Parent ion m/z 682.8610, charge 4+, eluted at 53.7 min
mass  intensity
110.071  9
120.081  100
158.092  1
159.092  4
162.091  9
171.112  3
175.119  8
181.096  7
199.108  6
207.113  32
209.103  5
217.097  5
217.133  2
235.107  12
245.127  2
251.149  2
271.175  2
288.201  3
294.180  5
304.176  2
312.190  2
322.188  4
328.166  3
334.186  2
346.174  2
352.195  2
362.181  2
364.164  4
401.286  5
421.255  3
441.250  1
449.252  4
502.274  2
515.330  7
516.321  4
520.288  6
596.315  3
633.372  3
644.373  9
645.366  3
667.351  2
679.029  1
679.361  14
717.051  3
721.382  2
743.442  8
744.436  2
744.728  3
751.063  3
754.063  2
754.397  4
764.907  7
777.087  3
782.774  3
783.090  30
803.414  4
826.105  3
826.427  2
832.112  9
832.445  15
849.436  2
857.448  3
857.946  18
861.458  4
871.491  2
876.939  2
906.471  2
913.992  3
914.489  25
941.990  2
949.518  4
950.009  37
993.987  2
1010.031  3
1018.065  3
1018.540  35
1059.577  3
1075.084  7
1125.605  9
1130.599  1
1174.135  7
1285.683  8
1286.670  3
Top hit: FSFPTIHAIWSRPESTQVQ(deam)NILR
Chance of being right: 0.80
Could also be: FSFPTIHAIWSRPESTQVQN(deam)ILR, probability 0.20
Protein match: Geranylgeranyl pyrophosphate synthase (GGPS1, O95749)
Protein positions: 213-235
Observed mass: 2727.415 Da
Annotated peaks (first sequence): 110.07 (imm H); 120.08 (imm F); 158.09 (y1-NH3+); 159.09 (imm W); 171.11 (internal PT-CO); 175.12 (y1+); 181.10 (internal PT-H2O); 199.11 (internal PT); 207.11 (a2+); 209.10 (internal HA); 217.10 (b2-H2O+); 217.13 (internal FP-CO); 235.11 (b2+); 245.13 (internal FP); 251.15 (internal IH); 271.18 (y2-NH3+); 288.20 (y2+); 294.18 (internal PTI-H2O); 312.19 (internal PTI); 322.19 (internal IHA); 328.17 (internal FPT-H2O); 334.19 (internal TIH-H2O); 346.17 (internal FPT); 352.20 (internal TIH); 364.16 (b3-H2O+); 401.29 (y3+); 449.25 (internal PTIH); 515.33 (y4+); 520.29 (internal PTIHA); 633.37 (internal PTIHAI); 644.37 (y5+); 679.36 (y17+++); 717.05 (y18+++); 743.44 (y6+); 764.91 (y13++); 783.09 (y20+++); 826.43 (b14-H2O++); 832.11 (y21+++); 832.45 (y21+++ M+1); 849.44 (y14-NH3++); 857.95 (y14++); 871.49 (y7+); 914.49 (y15++); 950.01 (y16++); 1010.03 (y17-NH3++); 1018.54 (y17++); 1059.58 (y9+); 1075.08 (y18++); 1125.61 (y19++); 1174.14 (y20++); 1285.68 (y11+)

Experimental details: Source organism: Homo sapiens. The proteins underwent trypsin digestion. Fragmentation = HCD.